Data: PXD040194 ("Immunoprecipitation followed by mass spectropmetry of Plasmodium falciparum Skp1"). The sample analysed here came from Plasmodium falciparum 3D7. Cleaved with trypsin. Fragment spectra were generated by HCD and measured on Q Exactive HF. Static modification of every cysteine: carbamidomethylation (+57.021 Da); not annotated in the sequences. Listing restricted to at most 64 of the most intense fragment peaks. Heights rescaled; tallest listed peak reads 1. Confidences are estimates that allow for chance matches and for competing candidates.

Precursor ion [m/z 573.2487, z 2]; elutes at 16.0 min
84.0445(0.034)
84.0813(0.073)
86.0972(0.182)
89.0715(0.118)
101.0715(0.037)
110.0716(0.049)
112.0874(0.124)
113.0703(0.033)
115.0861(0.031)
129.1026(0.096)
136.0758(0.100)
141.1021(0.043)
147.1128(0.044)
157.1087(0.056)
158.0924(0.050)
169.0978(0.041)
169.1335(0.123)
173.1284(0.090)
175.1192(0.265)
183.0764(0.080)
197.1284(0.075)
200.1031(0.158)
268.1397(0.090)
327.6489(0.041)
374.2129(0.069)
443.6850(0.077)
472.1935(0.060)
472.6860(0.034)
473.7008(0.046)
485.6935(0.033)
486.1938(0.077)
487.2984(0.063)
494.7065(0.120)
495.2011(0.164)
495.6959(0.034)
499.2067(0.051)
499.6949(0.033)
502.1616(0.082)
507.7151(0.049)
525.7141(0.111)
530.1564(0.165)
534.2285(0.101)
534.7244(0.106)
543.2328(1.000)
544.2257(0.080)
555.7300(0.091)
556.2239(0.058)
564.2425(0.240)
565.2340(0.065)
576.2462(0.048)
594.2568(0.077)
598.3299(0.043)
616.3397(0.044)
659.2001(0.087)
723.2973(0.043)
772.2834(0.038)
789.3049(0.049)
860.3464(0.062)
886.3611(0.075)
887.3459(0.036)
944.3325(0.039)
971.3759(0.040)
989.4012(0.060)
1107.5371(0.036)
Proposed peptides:
* AQYEEIAQR, carrying a calcium ion in place of two protons (+37.947 Da) at an undetermined site, probable, 90%
Measured neutral mass: 1144.483 Da
Identified fragments: 84.0445: Imm-E-H2O, 86.0972: Imm-L/I, 101.0715: Imm-Q, 112.0874: Imm-R-NH3, 136.0758: Imm-Y, 157.1087: y1-H2O, 158.0924: y1-NH3, 175.1192: y1, 183.0764: b2-NH3, 200.1031: b2, 374.2129: y3, 473.7008: y7^2, 487.2984: y4, 502.1616: a4, 530.1564: b4, 564.2425: p-H2O^2, 598.3299: y5-H2O, 616.3397: y5, 659.2001: b5, 772.2834: b6, 971.3759: b8